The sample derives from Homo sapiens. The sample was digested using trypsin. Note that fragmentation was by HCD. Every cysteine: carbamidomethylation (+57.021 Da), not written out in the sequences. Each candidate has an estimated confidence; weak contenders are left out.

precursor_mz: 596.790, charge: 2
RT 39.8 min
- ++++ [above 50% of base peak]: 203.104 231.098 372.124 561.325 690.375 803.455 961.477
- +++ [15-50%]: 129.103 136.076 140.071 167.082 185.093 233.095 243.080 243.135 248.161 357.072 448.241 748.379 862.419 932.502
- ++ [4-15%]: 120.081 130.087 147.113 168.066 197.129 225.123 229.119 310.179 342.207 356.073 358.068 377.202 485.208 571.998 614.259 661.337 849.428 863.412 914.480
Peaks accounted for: 129.103 y1-H2O | 130.087 y1-NH3 | 147.113 y1 | 203.104 int Q(+0.98)T-CO | 225.123 int EL-H2O | 231.098 int Q(+0.98)T | 233.095 a2 | 243.080 b2-H2O | 243.135 int EL | 248.161 y2 | 372.124 b3-H2O | 377.202 y3 | 448.241 y4 | 485.208 b4-H2O | 561.325 y5 | 614.259 b5-H2O | 690.375 y6 | 803.455 y7 | 914.480 y8-H2O | 932.502 y8
Putative peptide: EMELELAQ(+0.98)TK (prob. 90%)
Calculated monoisotopic mass: 1191.5693 Da
Bonds covered: 8 of 9
Precursor neutral mass: 1191.565 Da